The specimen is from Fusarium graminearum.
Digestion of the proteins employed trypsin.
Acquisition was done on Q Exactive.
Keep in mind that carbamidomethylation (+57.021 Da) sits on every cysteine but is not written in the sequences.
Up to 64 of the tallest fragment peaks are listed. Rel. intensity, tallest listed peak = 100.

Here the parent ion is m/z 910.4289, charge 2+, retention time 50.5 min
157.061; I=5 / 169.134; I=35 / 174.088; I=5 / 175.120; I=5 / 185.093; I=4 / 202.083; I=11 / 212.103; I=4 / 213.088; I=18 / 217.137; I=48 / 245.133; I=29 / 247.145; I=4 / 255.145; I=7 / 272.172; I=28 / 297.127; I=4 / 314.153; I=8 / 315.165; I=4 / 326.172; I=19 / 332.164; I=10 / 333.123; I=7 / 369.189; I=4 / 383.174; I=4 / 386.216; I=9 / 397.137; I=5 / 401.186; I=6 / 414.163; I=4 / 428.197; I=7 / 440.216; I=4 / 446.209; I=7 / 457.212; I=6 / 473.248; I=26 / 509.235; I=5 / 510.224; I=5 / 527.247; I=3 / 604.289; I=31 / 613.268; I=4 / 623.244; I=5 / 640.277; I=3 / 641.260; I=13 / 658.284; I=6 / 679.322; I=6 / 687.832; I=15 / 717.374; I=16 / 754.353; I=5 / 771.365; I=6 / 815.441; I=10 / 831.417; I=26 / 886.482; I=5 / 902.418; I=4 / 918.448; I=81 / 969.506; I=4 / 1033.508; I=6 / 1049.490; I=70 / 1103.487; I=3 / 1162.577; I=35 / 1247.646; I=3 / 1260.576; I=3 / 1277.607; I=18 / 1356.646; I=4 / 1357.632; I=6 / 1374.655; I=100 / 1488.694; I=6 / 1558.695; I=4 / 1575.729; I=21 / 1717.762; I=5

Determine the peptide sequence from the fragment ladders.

The precursor appears at m/z 910.4289 with charge 2+; its neutral mass is 1818.843 Da.

y ladder, read from the C-terminal end, beginning with water plus a proton (19.018):
y1 175.120: +156.102 = R
y2 272.172: +97.052 = P
y3 386.216: +114.044 = N
y4 473.248: +87.032 = S
y5 604.289: +131.041 = M
y6 717.374: +113.085 = L/I
y7 831.417: +114.043 = N
y8 918.448: +87.031 = S
y9 1049.490: +131.042 = M
y10 1162.577: +113.087 = L/I
y11 1277.607: +115.030 = D
y12 1374.655: +97.048 = P
y13 1488.694: +114.039 = N
y14 1575.729: +87.035 = S
Intact peptide (MH+) less the final y ion: 244.12 = tentatively F + P, or L/I + M, order unknown

We read the b series from the N-terminus, starting from a proton (1.007):
b2 245.133: +244.126 = tentatively F + P, or L/I + M, order unknown
b3 332.164: +87.031 = S
b4 446.209: +114.045 = N
b6 658.284: +212.075 = tentatively D + P, order unknown
b7 771.365: +113.081 = L/I
b8 902.418: +131.053 = M
b10 1103.487: +201.069 = tentatively N + S, order unknown

These singly charged ions give only part of the sequence: (244.126 Da)SNPDLMSNLMSNPR. L stands for leucine or isoleucine, which have the same mass.

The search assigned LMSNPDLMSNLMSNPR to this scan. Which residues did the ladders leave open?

244.126 Da is LM, whose residues add up to 244.125.
Calculated mass 1818.843 Da; observed 1818.843 Da.

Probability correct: 0.99
Explained peaks:
174.088  int(SN-CO)
175.120  y1
185.093  int(PD-CO)
202.083  int(SN)
212.103  int(NP)
213.088  int(PD)
217.137  a2
245.133  b2
255.145  y2-NH3
272.172  y2
314.153  b3-H2O
315.165  int(SNL)
326.172  int(PDL)
332.164  b3
333.123  int(MSN)
369.189  y3-NH3
386.216  y3
414.163  int(SNPD)
428.197  b4-H2O
440.216  int(NPDL)
446.209  b4
457.212  int(PDLM)
473.248  y4
604.289  y5
640.277  b6-H2O
641.260  b6-NH3
658.284  b6
679.322  y12-NH3(2+)
687.832  y12(2+)
717.374  y6
754.353  b7-NH3
771.365  b7
831.417  y7
902.418  b8
918.448  y8
1049.490  y9
1103.487  b10
1162.577  y10
1260.576  y11-NH3
1277.607  y11
1356.646  y12-H2O
1357.632  y12-NH3
1374.655  y12
1488.694  y13
1558.695  y14-NH3
1575.729  y14